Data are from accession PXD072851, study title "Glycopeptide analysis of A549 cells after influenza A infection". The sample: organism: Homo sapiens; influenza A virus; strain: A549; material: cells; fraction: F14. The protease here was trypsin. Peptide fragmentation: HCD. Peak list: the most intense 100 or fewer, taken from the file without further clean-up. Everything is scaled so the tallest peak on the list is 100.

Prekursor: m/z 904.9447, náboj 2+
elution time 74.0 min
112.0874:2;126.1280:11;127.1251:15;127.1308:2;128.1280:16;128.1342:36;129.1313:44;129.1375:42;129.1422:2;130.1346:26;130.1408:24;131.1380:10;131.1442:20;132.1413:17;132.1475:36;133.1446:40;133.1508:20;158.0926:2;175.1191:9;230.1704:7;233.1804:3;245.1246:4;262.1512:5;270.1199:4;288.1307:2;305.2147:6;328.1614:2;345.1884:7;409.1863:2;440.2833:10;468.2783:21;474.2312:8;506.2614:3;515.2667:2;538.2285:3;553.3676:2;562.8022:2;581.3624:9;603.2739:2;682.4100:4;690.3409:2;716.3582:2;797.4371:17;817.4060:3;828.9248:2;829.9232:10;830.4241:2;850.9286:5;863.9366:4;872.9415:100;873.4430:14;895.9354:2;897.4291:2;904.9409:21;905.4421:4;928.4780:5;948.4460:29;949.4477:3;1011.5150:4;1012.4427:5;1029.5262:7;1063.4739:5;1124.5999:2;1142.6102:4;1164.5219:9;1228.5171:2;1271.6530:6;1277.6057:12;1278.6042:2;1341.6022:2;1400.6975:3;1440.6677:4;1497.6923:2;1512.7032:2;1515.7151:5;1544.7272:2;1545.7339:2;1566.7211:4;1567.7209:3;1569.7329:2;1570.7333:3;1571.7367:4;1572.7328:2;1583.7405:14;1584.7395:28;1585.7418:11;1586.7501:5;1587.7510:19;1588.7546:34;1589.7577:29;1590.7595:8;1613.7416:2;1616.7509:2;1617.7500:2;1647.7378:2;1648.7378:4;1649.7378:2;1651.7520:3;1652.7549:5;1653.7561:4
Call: (+304.21)-YLTDMTLEEM(+15.99)SR [very weak, 35%]; (+304.21)-YLTDMTIEEM(+15.99)SR [very weak, 35%]; (+304.21)-YITDMTLEEM(+15.99)SR [very weak, 15%]; (+304.21)-YITDMTIEEM(+15.99)SR [very weak, 10%]
Observed mass: 1807.875 Da
Peak annotations (first sequence):
ion	m/z
imm. R-NH3	112.0874
tag reporter	126.1280
tag reporter	127.1251
tag reporter	127.1308
tag reporter	128.1280
tag reporter	128.1342
tag reporter	129.1313
tag reporter	129.1375
tag reporter	129.1422
tag reporter	130.1346
tag reporter	130.1408
tag reporter	131.1380
tag reporter	131.1442
tag reporter	132.1413
tag reporter	132.1475
tag reporter	133.1446
tag reporter	133.1508
y(1)-NH3	158.0926
y(1)	175.1191
y(2)-NH3	245.1246
y(2)	262.1512
intact tag	305.2147
y(3)-CH4SO	345.1884
y(3)	409.1863
a(1)	440.2833
b(1)	468.2783
y(4)-CH4SO	474.2312
y(4)	538.2285
a(2)	553.3676
b(2)	581.3624
y(5)-CH4SO	603.2739
b(3)	682.4100
y(6)-CH4SO	716.3582
b(4)	797.4371
y(7)-CH4SO	817.4060
parent-CH4SO++	872.9415
parent-CH4SO++ isotope	873.4430
parent-H2O++	895.9354
parent++	904.9409
parent++ isotope	905.4421
b(5)	928.4780
y(8)-CH4SO	948.4460
y(8)-CH4SO isotope	949.4477
b(6)-H2O	1011.5150
y(8)	1012.4427
b(6)	1029.5262
y(9)-CH4SO	1063.4739
b(7)-H2O	1124.5999
b(7)	1142.6102
y(10)-CH4SO	1164.5219
y(10)	1228.5171
b(8)	1271.6530
y(11)-CH4SO	1277.6057
y(11)-CH4SO isotope	1278.6042
y(11)	1341.6022
b(9)	1400.6975
b(11)-H2O	1616.7509
b(11)-H2O isotope	1617.7500